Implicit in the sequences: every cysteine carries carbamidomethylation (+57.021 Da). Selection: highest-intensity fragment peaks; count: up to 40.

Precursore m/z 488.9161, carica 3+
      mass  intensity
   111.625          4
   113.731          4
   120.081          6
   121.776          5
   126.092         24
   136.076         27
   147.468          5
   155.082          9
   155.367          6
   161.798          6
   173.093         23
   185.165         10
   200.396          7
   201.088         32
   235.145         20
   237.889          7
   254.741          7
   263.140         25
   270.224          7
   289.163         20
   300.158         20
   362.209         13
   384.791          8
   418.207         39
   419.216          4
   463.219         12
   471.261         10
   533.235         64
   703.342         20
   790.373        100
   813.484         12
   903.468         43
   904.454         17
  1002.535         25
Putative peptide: AEVYVLSK(ac)DEGGR
How sure: fairly high
Formula: C63H101N17O23; Monoisotopic mass: 1463.7256 Da; Error: +0.6 ppm; Bonds covered: 9 of 12; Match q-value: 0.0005; From protein: Elongation factor Tu (tuf, P64028); Position in protein: 307-319; Taxon: Staphylococcus aureus; Precursor neutral mass: 1463.726 Da; Residues the ladder does not order: A1-E2, G11-R13
Fragment annotation:
y(7) 790.37
y(5) 533.24
y(8) 903.47
y(4) 418.21
b(2) 201.09
imm. Y 136.08
VY internal 263.14
y(9) 1002.54
imm. K(ac)-NH3 126.09
a(2) 173.09
y(3) 289.16
y(6) 703.34
b(3) 300.16
VY-CO internal 235.15
VYV internal 362.21
b(4) 463.22

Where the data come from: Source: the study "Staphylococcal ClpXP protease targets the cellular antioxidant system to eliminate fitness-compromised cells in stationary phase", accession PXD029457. Species of origin: Staphylococcus aureus. Peptides were generated by digestion with trypsin. Spectra from Orbitrap Fusion Lumos.